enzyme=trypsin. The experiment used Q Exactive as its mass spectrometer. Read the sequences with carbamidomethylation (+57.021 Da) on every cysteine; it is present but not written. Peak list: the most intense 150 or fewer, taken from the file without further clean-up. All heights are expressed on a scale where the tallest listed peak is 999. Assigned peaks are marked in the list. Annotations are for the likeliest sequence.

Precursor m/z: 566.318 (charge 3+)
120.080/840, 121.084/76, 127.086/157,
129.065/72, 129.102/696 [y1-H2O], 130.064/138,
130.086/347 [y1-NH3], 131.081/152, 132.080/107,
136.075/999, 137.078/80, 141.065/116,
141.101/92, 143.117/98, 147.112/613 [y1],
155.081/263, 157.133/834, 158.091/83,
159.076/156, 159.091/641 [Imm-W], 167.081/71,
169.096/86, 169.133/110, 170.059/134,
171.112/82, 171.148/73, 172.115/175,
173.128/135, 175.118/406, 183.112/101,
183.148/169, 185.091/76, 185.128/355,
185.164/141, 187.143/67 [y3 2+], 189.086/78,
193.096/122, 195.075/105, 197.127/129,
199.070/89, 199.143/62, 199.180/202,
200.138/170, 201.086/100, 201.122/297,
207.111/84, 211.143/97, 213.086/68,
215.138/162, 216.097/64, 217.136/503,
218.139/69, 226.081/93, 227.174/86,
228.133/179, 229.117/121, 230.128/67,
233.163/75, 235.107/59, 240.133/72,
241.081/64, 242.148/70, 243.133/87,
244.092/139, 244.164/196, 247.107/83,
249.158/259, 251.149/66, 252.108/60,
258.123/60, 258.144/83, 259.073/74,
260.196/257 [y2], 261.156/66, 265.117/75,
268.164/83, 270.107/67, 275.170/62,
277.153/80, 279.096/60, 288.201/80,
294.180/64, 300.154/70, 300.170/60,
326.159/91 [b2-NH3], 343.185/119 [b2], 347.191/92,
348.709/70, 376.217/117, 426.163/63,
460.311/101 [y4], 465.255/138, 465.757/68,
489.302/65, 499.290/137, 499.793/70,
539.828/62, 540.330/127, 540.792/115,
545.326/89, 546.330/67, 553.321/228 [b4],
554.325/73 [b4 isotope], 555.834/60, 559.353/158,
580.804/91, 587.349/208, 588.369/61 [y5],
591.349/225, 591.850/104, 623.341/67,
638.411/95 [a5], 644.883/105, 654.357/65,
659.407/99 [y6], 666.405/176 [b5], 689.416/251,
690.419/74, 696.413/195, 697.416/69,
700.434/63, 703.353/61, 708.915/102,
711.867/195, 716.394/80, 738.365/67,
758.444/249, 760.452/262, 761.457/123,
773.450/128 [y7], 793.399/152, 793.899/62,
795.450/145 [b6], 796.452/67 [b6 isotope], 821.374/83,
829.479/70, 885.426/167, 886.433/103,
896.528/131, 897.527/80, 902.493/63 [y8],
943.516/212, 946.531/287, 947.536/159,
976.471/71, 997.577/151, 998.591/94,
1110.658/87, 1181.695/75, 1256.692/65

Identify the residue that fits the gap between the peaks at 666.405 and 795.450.
The spacing comes out at 129.045. That corresponds to glutamate (E), residue mass 129.043.

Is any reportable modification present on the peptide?
No, there is none to report.

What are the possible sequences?
WRPLLEENAQSILK
Probability correct: 99%

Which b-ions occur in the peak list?
b2, b4, b5 and b6.

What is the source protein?
Mitochondrial ubiquinol-cytochrome-c reductase complex assembly factor 1 (CBP3, A0A0F6MX28), residues 261 to 274; the same sequence is also encoded elsewhere (other genes: 1).

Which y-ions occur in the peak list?
y1, y2, y3, y4, y5, y6, y7 and y8.

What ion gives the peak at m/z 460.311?
The identity of the m/z 460.311 peak is y4: the last 4 residues (SILK), charge 1+.